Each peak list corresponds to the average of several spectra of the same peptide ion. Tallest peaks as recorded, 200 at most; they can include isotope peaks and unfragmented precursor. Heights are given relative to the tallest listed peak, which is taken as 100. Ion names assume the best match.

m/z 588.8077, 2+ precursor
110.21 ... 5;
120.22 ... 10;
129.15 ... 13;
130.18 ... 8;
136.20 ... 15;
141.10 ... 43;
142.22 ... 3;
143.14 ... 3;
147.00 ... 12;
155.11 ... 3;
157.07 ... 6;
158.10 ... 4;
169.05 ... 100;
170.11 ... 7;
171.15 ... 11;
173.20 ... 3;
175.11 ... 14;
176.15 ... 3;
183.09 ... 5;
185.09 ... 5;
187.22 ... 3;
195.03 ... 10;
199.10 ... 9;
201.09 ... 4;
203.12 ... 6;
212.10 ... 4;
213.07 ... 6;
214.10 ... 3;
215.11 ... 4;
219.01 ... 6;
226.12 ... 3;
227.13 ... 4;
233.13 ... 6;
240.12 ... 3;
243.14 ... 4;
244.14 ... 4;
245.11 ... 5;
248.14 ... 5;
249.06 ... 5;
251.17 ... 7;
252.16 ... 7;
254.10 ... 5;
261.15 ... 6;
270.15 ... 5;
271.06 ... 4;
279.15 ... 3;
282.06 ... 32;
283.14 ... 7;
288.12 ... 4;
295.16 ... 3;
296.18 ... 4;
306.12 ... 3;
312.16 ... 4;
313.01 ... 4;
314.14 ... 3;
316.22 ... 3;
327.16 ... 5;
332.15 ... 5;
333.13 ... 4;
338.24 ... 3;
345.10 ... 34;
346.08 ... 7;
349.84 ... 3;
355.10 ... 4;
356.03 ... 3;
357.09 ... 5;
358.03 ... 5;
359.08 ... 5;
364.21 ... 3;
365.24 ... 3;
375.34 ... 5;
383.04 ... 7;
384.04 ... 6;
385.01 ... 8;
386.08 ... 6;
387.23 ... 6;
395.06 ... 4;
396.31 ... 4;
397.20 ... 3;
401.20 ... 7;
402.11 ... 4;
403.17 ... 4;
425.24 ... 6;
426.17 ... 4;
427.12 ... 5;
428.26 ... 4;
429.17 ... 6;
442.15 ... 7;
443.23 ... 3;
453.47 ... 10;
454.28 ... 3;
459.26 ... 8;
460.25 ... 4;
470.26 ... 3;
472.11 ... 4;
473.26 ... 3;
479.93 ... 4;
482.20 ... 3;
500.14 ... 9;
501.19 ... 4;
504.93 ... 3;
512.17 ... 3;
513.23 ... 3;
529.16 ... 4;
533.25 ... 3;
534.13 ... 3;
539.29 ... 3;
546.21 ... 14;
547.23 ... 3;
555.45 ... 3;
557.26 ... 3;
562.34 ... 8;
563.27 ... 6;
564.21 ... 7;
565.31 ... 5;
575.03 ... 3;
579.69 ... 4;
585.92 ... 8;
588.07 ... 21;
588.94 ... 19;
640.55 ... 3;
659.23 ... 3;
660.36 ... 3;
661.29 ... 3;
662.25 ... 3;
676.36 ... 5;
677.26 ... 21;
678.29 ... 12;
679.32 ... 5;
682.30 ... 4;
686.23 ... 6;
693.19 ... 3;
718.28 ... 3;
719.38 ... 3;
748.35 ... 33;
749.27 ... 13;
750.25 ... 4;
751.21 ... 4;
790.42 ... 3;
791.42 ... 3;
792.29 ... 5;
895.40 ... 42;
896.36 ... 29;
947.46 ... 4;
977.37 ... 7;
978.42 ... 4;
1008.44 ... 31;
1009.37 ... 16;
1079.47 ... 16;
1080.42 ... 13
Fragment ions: 141.10 a2, 147.00 y1, 169.05 b2, 248.14 y2, 254.10 a3, 282.06 b3, 327.16 y3-H2O, 345.10 y3, 401.20 a4, 429.17 b4, 442.15 y4-NH3, 459.26 y4, 482.20 b5-H2O, 500.14 b5, 501.19 b5 M+1, 529.16 y5-NH3, 546.21 y5, 547.23 y5 M+1, 659.23 y6-H2O, 677.26 y6, 678.29 y6 M+1, 718.28 b7, 748.35 y7, 749.27 y7 M+1, 895.40 y8, 896.36 y8 M+1, 1008.44 y9, 1009.37 y9 M+1, 1079.47 y10, 1080.42 y10 M+1
Interpretation: PAIFAMSNPTK
P(correct): 0.99
Modifications: none; Formula: C53H85N13O15S; Monoisotopic mass: 1175.6009 Da; Explained intensity: 47%; Backbone bonds with an ion: 10 of 10

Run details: The analysed material came from Zea mays. Fragment ions were generated by HCD. Fragments were measured at unit resolution, so match them within 0.5 m/z.